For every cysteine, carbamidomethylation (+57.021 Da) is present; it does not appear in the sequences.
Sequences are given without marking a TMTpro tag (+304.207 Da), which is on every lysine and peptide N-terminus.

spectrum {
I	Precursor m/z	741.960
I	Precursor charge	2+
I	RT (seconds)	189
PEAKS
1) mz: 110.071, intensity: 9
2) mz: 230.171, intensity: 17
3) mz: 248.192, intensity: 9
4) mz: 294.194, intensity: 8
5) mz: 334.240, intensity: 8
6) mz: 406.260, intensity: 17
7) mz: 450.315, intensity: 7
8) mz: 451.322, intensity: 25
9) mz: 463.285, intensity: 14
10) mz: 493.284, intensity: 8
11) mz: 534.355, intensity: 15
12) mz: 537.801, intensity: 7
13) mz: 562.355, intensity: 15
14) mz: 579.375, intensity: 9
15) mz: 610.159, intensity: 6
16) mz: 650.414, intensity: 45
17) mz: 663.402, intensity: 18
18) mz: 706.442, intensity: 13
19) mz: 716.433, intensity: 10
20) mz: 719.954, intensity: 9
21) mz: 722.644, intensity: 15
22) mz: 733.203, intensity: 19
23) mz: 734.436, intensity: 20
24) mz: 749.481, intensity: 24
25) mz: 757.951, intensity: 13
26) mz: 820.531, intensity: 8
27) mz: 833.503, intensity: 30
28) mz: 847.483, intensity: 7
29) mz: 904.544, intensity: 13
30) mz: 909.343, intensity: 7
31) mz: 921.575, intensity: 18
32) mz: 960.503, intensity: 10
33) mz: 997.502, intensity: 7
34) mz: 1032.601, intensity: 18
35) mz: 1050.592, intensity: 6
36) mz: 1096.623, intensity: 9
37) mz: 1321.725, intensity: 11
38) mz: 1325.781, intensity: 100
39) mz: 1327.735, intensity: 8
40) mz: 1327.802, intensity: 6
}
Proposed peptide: TGVTAVAQK
Certainty: confident
Modified residues: only the fixed ones
Monoisotopic mass: 1481.9063 Da
Matched intensity: 51%
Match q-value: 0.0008
Species: Homo sapiens
Peptide ends: one end was not made by the enzyme
Order not shown by the fragments: none
Explained peaks:
y1	451.322
y2	579.375
y3	650.414
y4	749.481
y5	820.531
y6	921.575
b1	406.260
b2	463.285
b3	562.355
b4	663.402
b5	734.436
b6	833.503
b7	904.544
b8	1032.601
b5-H2O	716.433
a3	534.355
a5	706.442

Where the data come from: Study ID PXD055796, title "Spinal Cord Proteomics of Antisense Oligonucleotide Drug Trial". This sample is of Homo sapiens origin. Sample conditions: run type: fraction series; material: spinal cord tissue; extract: high-pH reversed-phase peptide fraction; fraction: 05. Enzyme: trypsin. Instrument used: Orbitrap Astral. Fragmentation used: HCD.